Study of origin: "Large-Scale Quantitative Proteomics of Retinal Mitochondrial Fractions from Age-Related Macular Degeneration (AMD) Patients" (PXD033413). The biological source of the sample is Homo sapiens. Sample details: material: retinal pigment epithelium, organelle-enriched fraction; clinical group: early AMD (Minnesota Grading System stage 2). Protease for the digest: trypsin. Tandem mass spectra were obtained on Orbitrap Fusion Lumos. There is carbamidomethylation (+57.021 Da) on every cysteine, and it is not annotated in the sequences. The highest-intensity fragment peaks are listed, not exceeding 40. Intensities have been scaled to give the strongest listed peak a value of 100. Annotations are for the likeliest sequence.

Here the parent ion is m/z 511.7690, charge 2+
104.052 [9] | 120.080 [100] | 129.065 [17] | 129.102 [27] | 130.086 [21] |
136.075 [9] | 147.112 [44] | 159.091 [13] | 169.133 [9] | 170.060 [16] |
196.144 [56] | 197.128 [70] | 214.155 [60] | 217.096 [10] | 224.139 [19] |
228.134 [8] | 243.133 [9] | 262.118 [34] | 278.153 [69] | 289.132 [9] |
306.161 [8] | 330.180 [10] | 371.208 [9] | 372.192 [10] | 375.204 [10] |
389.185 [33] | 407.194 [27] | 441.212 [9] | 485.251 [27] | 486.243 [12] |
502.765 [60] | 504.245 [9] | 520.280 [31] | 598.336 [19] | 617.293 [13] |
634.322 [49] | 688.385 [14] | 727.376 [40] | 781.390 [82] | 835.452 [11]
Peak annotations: y1 = 147.112 | y2 = 278.153 | y3 = 407.194 | y4 = 520.280 | y5 = 634.322 | y6 = 781.390 | y1-H2O = 129.102 | y1-NH3 = 130.086 | y3-H2O = 389.185 | y5-NH3 = 617.293 | b2-H2O = 224.139 | b3-H2O = 371.208 | b3-NH3 = 372.192 | b4-H2O = 485.251 | b5-H2O = 598.336 | b6-H2O = 727.376 | a2 = 214.155 | p-H2O++ = 502.765 | int NI = 228.134 | int IE = 243.133 | int FN = 262.118 | int IFN = 375.204 | int FNIE = 504.245 | M immonium = 104.052 | F immonium = 120.080
Call: QIFNIEMK
ID confidence: 0.99
Molecular formula: C46H75N11O13S
Error: -3.1 ppm
Intensity explained: 75%
Backbone bonds with an ion: 6 of 7
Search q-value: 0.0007
Observed mass: 1021.523 Da
Peptide ends: one end was not made by the enzyme